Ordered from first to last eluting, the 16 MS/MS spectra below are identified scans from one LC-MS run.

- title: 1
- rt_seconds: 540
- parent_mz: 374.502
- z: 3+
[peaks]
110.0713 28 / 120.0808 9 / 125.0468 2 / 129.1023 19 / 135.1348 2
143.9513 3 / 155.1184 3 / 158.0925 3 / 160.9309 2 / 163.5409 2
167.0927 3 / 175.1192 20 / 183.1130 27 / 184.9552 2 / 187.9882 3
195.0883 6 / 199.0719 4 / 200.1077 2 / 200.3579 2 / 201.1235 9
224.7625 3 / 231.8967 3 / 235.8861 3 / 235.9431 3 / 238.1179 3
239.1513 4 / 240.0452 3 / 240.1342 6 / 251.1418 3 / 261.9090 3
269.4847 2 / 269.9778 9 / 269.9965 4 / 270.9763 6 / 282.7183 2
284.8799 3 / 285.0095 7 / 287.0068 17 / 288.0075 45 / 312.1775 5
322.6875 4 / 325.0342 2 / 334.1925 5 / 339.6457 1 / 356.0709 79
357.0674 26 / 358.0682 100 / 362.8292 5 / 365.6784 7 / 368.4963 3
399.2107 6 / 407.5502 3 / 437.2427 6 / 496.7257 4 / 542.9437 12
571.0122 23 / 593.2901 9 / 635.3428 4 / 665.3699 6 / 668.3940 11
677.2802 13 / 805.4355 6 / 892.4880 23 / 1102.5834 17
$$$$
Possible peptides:
- EDFHGHSHR (prob. 90%)
Calculated monoisotopic mass: 1120.4799 Da
Bond coverage: 6 of 8
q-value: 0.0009
From protein: Zinc transporter SLC39A7 (SLC39A7, Q92504)
Ions assigned: Imm-H (110.0713); y1+ (175.1192); y5+ (593.2901); Imm-F (120.0808); y6++ (365.6784); y3+ (399.2107); y2+ (312.1775); y8++ (496.7257); parent-H2O+++ (368.4963); y1-NH3+ (158.0925); y3++ (200.1077)

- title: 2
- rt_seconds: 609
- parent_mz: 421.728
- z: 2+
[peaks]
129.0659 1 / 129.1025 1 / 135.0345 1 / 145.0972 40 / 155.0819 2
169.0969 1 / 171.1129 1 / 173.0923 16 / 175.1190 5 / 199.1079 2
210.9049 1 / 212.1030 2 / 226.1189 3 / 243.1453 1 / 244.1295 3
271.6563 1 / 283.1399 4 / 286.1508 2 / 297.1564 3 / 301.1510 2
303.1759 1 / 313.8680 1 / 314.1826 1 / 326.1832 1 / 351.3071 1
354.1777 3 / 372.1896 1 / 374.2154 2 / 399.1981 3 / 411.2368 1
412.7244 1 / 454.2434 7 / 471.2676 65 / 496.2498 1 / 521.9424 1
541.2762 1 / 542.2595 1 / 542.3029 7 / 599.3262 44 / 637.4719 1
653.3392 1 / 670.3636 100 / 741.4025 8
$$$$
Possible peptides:
- TAAGAPAQR (prob. 99%)
Calculated monoisotopic mass: 841.4406 Da
Bond coverage: 8 of 8
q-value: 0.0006
From protein: KN motif and ankyrin repeat domain-containing protein 2 (KANK2, Q63ZY3)
Ions assigned: y7+ (670.3636); y4+ (471.2676); y6+ (599.3262); a2+ (145.0972); b2+ (173.0923); y8+ (741.4025); y4-NH3+ (454.2434); y5+ (542.3029); y1+ (175.1190); b4-H2O+ (283.1399); int(PAQ) (297.1564); b3-H2O+ (226.1189); b5-H2O+ (354.1777); b3+ (244.1295); b4+ (301.1510); y3+ (374.2154); y2-NH3+ (286.1508); b2-H2O+ (155.0819); y5++ (271.6563); y7-NH3+ (653.3392); y2+ (303.1759); b5+ (372.1896); int(AG) (129.0659); int(AP) (169.0969); parent-H2O++ (412.7244)

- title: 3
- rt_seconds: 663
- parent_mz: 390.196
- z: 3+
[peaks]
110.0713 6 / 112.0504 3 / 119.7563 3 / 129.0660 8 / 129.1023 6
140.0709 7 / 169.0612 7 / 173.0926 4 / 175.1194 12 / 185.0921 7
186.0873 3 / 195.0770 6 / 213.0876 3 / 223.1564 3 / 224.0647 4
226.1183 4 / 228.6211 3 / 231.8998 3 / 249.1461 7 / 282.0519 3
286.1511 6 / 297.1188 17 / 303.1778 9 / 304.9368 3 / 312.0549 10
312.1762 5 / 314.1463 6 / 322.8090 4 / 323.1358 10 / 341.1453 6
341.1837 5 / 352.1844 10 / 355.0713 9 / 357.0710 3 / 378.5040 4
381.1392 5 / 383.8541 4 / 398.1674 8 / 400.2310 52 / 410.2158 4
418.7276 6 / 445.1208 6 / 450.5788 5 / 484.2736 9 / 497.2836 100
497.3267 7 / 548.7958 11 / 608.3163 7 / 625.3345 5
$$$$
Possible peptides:
- ETQGQQPPQR (prob. 99%)
Calculated monoisotopic mass: 1167.5632 Da
Bond coverage: 4 of 9
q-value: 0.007
From protein: Y-box-binding protein 1 (YBX1, P67809)
Ions assigned: y4+ (497.2836); y3+ (400.2310); y1+ (175.1194); y2+ (303.1778); b4-H2O+ (398.1674); y4++ (249.1461); y5-NH3+ (608.3163); int(QGQ) (314.1463); y2-NH3+ (286.1511); b3-H2O+ (341.1453); int(QP) (226.1183); b2-H2O+ (213.0876); int(QG) (186.0873)

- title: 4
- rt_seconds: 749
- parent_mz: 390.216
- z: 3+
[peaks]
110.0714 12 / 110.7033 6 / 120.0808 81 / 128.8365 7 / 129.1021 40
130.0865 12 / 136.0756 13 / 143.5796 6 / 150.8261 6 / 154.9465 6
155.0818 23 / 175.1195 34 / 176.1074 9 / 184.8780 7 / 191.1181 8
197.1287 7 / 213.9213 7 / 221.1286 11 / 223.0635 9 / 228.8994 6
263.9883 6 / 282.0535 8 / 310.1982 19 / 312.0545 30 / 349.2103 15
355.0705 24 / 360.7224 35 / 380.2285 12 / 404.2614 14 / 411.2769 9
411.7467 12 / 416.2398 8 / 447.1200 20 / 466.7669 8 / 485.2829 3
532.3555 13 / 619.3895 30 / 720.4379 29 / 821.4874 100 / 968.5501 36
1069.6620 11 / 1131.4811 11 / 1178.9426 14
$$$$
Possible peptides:
- EAFTTSKTKR (prob. 99%)
Calculated monoisotopic mass: 1167.6248 Da
Bond coverage: 7 of 9
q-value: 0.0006
From protein: Rho GTPase-activating protein 5 (ARHGAP5, Q13017)
Ions assigned: y7+ (821.4874); Imm-F (120.0808); y8+ (968.5501); y6++ (360.7224); y1+ (175.1195); y5+ (619.3895); y6+ (720.4379); y5++ (310.1982); y3+ (404.2614); y4+ (532.3555)

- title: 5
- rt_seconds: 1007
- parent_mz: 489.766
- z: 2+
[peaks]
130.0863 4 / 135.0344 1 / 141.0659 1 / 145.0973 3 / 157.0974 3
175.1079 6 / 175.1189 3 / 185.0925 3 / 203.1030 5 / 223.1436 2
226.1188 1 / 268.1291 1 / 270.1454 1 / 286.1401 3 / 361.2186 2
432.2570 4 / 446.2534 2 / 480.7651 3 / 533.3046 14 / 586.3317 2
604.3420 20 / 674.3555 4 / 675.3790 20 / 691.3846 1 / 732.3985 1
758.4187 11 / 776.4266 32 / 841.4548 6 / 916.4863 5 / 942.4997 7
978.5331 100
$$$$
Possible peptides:
- TTTAATASVR (prob. 99%)
Calculated monoisotopic mass: 977.5142 Da
Bond coverage: 7 of 9
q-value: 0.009
From protein: Interleukin-18-binding protein (IL18BP, O95998)
Ions assigned: y8+ (776.4266); y6+ (604.3420); y7+ (675.3790); y5+ (533.3046); y8-H2O+ (758.4187); a2+ (175.1079); b2+ (203.1030); y4+ (432.2570); b2-H2O+ (185.0925); b3-H2O+ (286.1401); y1+ (175.1189); y6-H2O+ (586.3317); y3+ (361.2186)

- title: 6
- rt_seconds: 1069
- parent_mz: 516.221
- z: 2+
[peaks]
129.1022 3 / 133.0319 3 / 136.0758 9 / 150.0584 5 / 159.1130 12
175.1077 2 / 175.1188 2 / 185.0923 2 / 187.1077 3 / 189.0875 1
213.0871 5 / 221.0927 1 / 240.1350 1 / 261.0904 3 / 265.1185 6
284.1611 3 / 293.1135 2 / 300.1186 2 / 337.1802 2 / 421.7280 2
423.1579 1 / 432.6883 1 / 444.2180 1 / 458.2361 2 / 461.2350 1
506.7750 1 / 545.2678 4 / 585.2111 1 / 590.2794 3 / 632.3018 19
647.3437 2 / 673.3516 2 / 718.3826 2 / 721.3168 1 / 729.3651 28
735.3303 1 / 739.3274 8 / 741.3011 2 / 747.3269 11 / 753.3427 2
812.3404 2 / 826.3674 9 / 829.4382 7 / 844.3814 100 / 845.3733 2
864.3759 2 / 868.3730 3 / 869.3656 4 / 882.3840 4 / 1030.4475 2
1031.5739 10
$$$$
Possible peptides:
- YEKTSGSEM (prob. 99%)
Calculated monoisotopic mass: 1030.4277 Da
Bond coverage: 5 of 8
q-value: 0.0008
Ions assigned: Imm-Y (136.0758); y7+ (739.3274); a2+ (265.1185); y1+ (150.0584); b8+ (882.3840); y8+ (868.3730); y2-H2O+ (261.0904); b7+ (753.3427); b2+ (293.1135); b8-H2O+ (864.3759); y7-H2O+ (721.3168); b8-H2O++ (432.6883); b7-H2O+ (735.3303); y4+ (423.1579)

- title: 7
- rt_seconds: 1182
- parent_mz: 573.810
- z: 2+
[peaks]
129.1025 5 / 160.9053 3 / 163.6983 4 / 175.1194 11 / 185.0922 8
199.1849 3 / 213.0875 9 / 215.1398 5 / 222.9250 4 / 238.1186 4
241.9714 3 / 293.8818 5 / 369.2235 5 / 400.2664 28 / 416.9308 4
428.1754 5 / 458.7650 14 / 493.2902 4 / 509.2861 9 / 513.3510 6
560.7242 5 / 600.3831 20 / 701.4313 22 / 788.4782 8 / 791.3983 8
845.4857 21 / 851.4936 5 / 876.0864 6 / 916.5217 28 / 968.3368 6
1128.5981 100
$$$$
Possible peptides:
- ETAGSTSIPKR (prob. 99%)
Calculated monoisotopic mass: 1145.6041 Da
Bond coverage: 8 of 10
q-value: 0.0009
From protein: Nucleolar protein 56 (NOP56, O00567)
Ions assigned: y3+ (400.2664); y9+ (916.5217); y6+ (701.4313); y8+ (845.4857); y5+ (600.3831); y9++ (458.7650); y1+ (175.1194); b2-H2O+ (213.0875); y10++ (509.2861); y4+ (513.3510); b5-H2O+ (428.1754)

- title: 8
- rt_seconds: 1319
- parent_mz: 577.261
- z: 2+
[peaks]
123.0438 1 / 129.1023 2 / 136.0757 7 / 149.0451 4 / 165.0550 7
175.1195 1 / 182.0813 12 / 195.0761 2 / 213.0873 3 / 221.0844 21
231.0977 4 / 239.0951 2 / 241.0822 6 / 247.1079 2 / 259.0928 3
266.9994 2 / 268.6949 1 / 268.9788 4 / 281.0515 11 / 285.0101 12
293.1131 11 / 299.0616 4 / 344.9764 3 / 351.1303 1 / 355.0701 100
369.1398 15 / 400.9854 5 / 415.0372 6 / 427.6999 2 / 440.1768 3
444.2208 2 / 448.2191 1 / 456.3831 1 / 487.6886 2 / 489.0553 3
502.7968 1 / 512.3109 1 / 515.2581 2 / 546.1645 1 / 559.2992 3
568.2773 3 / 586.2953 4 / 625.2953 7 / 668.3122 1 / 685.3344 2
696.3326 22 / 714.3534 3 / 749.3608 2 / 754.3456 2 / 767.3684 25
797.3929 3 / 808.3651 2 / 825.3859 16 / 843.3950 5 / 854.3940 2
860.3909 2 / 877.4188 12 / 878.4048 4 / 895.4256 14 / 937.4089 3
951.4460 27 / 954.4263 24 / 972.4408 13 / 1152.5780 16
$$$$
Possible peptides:
- EEQAARSAEY (prob. 99%)
Calculated monoisotopic mass: 1152.5047 Da
Bond coverage: 7 of 9
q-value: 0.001
From protein: Keratin, type II cytoskeletal 80 (KRT80, Q6KB66)
Ions assigned: y7+ (767.3684); b9-H2O+ (954.4263); y6+ (696.3326); b8-H2O+ (825.3859); b3-H2O+ (369.1398); y8+ (895.4256); b9+ (972.4408); y8-H2O+ (877.4188); y1+ (182.0813); y2-H2O+ (293.1131); Imm-Y (136.0757); y5+ (625.2953); b2-H2O+ (241.0822); b8+ (843.3950); a2+ (231.0977); y8-NH3+ (878.4048); b4-H2O+ (440.1768); b2+ (259.0928); b7-H2O+ (754.3456); int(RSAE) (444.2208); y7-H2O+ (749.3608); b6+ (685.3344); y8++ (448.2191)

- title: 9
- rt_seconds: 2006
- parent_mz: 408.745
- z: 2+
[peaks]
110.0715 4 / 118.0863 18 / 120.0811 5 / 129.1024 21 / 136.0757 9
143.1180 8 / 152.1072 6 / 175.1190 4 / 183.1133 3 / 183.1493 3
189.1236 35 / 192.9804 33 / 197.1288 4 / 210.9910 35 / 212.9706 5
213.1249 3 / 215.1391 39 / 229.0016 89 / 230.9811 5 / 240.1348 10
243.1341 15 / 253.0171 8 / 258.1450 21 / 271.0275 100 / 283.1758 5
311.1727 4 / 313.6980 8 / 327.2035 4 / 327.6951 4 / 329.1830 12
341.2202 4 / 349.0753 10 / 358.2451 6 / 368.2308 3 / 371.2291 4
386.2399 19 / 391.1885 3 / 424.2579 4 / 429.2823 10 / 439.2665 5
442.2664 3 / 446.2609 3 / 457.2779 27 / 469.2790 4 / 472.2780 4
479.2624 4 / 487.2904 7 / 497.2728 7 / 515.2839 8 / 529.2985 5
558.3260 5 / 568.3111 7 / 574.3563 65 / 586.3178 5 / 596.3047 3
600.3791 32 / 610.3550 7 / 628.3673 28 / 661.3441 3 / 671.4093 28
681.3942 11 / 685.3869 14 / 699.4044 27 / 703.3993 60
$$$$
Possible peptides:
- LEKTGVAV (prob. 99%)
Calculated monoisotopic mass: 815.4753 Da
Bond coverage: 7 of 7
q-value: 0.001
From protein: Filamin-A (FLNA, P21333)
Ions assigned: y6+ (574.3563); y7+ (703.3993); a2+ (215.1391); y2+ (189.1236); a7+ (671.4093); b6+ (628.3673); b7+ (699.4044); int(TGV) (258.1450); int(KTGV) (386.2399); y1+ (118.0863); b2+ (243.1341); y7-H2O+ (685.3869); int(TGVA) (329.1830); b7-H2O+ (681.3942); int(TGV-H2O) (240.1348); b6-H2O+ (610.3550); b5+ (529.2985); y4-H2O+ (327.2035); b3+ (371.2291); b4+ (472.2780); y5+ (446.2609)

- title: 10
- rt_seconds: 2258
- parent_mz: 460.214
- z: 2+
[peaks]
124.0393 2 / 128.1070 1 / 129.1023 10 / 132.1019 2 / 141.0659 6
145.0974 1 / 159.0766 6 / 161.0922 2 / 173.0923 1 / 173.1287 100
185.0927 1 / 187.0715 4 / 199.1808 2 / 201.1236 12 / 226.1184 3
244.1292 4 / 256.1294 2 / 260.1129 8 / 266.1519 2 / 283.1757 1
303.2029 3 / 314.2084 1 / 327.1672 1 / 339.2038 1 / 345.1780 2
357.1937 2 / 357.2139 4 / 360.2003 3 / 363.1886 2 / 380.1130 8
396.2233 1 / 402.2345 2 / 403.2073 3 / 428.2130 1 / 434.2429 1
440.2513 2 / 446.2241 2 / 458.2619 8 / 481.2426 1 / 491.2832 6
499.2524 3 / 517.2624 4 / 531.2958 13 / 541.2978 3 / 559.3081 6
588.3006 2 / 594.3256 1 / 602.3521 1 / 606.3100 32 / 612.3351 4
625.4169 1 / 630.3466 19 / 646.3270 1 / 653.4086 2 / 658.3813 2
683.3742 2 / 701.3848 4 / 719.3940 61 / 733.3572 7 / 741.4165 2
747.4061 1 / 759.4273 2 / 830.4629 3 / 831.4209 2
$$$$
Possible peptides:
- GESDPMKGV (prob. 90%)
Calculated monoisotopic mass: 918.4117 Da
Bond coverage: 5 of 8
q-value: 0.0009
From protein: DNA-directed RNA polymerase II subunit RPB1 (POLR2A, P24928)
Ions assigned: y5+ (531.2958); y7+ (733.3572); a2+ (159.0766); b2+ (187.0715); y3+ (303.2029); y5++ (266.1519); y4+ (434.2429); y6+ (646.3270)

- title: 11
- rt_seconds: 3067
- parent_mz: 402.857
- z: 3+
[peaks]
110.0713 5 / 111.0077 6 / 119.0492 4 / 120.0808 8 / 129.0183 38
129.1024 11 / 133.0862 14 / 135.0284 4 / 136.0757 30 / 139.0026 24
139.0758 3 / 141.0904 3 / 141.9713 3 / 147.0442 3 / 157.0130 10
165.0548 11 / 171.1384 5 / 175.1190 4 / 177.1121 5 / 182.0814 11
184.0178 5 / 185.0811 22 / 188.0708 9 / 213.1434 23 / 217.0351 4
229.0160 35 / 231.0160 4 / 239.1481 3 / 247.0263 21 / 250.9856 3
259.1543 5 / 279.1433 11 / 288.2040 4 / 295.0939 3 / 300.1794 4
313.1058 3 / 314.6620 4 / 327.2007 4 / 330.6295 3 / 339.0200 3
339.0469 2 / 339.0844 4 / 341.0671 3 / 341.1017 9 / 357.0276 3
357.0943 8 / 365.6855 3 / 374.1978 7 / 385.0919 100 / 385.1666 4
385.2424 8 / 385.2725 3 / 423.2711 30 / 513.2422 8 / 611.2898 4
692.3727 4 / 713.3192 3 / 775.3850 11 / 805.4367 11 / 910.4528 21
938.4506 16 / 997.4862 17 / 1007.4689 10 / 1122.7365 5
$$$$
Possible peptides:
- RERDAFYSY (prob. 99%)
Calculated monoisotopic mass: 1205.5465 Da
Bond coverage: 5 of 8
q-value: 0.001
From protein: CST complex subunit STN1 (STN1, Q9H668)
Ions assigned: Imm-Y (136.0757); a7+ (910.4528); b7+ (938.4506); b4++ (279.1433); b6+ (775.3850); y1+ (182.0814); b8-H2O+ (1007.4689); b8++ (513.2422); Imm-F (120.0808); b5++ (314.6620); b5-NH3+ (611.2898)

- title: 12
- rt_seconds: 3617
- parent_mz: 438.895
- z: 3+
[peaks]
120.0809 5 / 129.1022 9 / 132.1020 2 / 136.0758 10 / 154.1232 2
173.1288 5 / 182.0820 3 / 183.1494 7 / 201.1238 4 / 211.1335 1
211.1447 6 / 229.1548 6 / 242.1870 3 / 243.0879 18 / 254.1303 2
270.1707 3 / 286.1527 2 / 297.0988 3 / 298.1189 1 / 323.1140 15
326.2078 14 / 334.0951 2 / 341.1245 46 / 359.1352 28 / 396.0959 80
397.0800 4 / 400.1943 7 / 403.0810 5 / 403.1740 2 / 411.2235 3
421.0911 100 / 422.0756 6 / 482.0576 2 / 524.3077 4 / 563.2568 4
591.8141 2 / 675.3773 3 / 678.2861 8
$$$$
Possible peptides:
- RENYDIIKTY (prob. 90%)
Calculated monoisotopic mass: 1313.6616 Da
Bond coverage: 7 of 9
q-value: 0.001
From protein: Protein fem-1 homolog B (FEM1B, Q9UK73)
Ions assigned: Imm-Y (136.0758); b5+ (678.2861); b3+ (400.1943); b4+ (563.2568); y4+ (524.3077); y3+ (411.2235); y1+ (182.0820); b2+ (286.1527)

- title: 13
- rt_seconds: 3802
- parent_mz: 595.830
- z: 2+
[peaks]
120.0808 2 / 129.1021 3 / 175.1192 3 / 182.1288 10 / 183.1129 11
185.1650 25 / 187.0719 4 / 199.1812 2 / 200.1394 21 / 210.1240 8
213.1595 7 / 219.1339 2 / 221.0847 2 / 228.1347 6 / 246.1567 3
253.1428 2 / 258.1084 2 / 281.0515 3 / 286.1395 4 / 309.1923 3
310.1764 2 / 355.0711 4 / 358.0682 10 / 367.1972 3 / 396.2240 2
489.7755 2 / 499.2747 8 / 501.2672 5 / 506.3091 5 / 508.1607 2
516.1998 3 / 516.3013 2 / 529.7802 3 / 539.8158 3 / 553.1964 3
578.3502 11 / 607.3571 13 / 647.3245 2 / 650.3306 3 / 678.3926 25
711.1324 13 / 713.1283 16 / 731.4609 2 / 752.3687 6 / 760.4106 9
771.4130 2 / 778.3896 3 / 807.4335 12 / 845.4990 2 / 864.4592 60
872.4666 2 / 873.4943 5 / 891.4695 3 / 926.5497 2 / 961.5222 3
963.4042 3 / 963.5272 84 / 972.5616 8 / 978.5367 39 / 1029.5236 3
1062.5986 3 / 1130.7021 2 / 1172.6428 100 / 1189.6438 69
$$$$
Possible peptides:
- QVVGEATFIAR (prob. 99%)
Calculated monoisotopic mass: 1189.6455 Da
Bond coverage: 9 of 10
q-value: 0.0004
From protein: HEAT repeat-containing protein 5B (HEATR5B, Q9P2D3)
Ions assigned: y9+ (963.5272); y8+ (864.4592); y6+ (678.3926); a2+ (200.1394); y5+ (607.3571); y7+ (807.4335); b2-H2O+ (210.1240); b2+ (228.1347); y4+ (506.3091); int(VGE) (286.1395); y2+ (246.1567); y1+ (175.1192); b3-H2O+ (309.1923); b4-NH3+ (367.1972); y10+ (1062.5986); int(GEA) (258.1084); Imm-F (120.0808); b3-NH3+ (310.1764)

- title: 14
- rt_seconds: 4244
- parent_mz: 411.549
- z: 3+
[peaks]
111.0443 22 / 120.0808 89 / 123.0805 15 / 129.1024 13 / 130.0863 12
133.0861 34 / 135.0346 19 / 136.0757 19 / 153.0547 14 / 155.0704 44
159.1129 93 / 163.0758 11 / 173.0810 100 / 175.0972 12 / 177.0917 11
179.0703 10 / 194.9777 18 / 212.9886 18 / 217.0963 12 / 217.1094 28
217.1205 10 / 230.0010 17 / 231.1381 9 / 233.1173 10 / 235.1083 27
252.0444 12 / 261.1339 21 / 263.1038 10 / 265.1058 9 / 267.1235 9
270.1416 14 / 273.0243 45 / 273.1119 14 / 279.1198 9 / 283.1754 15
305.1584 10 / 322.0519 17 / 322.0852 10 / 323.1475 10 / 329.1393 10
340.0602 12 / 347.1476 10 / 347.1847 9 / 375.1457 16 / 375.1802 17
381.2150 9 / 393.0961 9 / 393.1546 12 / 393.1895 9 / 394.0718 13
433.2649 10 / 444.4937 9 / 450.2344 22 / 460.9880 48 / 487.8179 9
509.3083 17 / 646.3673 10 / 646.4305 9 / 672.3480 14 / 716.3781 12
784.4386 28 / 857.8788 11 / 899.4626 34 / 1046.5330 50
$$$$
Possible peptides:
- SVFDFQKAYK (prob. 99%)
Calculated monoisotopic mass: 1231.6237 Da
Bond coverage: 5 of 9
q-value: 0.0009
From protein: Deoxyribonuclease gamma (DNASE1L3, Q13609)
Ions assigned: a2+ (159.1129); Imm-F (120.0808); y8+ (1046.5330); y7+ (899.4626); y6+ (784.4386); y7++ (450.2344); Imm-Y (136.0757); y4+ (509.3083); y1-H2O+ (129.1024); y1-NH3+ (130.0863); y3+ (381.2150)

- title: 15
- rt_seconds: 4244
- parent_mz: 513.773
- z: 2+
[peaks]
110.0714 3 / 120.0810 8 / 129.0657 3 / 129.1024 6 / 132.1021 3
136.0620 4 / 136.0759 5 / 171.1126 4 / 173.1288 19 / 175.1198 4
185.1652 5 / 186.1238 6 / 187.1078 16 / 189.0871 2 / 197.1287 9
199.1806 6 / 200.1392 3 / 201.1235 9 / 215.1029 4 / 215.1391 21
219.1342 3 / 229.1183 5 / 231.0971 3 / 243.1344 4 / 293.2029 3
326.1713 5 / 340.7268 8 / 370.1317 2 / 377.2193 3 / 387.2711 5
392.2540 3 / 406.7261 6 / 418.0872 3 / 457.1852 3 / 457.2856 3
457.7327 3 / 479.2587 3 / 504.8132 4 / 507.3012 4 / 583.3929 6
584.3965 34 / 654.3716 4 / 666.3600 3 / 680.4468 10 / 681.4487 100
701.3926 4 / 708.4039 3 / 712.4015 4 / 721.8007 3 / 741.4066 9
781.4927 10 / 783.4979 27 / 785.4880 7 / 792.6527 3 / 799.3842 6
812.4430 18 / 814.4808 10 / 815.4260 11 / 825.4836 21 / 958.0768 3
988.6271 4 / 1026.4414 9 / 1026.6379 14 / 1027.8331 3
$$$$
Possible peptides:
- DVASFFGKR (prob. 90%)
Calculated monoisotopic mass: 1025.5294 Da
Bond coverage: 5 of 8
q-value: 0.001
From protein: Activity-dependent neuroprotector homeobox protein 2 (ADNP2, Q6IQ32)
Ions assigned: y7+ (812.4430); a2+ (187.1078); y6+ (741.4066); Imm-F (120.0810); y7++ (406.7261); y1+ (175.1198); y4+ (507.3012); b2+ (215.1029); y5+ (654.3716)
Probably co-isolated: EITPPVVLR [z=2] - b2+ (243.1344); y3+ (387.2711); y5+ (583.3929); y6+ (680.4468); y7+ (781.4927)

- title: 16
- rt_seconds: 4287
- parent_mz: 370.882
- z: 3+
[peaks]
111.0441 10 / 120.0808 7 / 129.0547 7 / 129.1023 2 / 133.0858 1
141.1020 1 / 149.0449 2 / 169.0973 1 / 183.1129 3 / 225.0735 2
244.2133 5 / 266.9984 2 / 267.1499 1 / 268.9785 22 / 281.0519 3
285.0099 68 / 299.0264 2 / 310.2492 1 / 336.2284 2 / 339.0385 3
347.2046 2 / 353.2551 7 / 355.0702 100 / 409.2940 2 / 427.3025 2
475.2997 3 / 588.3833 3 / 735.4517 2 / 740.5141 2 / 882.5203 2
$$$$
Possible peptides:
- EVFFLKATR (prob. 90%)
Calculated monoisotopic mass: 1109.6233 Da
Bond coverage: 5 of 8
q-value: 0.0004
From protein: Programmed cell death 6-interacting protein (PDCD6IP, Q8WUM4)
Ions assigned: Imm-F (120.0808); y4+ (475.2997); y5+ (588.3833); y7+ (882.5203); y6+ (735.4517); y3+ (347.2046)

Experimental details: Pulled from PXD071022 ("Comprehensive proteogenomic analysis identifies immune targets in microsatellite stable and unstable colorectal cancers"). This one is from Homo sapiens. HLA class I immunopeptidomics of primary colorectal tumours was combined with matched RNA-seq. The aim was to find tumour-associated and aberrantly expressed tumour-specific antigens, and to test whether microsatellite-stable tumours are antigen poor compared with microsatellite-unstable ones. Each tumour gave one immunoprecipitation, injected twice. Experimental condition: material: primary tumor tissue (colon); clinical group: colorectal adenocarcinoma; extract: HLA class I peptides (W6/32 immunoprecipitation). Note that the peptides were measured with no protease digestion. The data come from Orbitrap Ascend.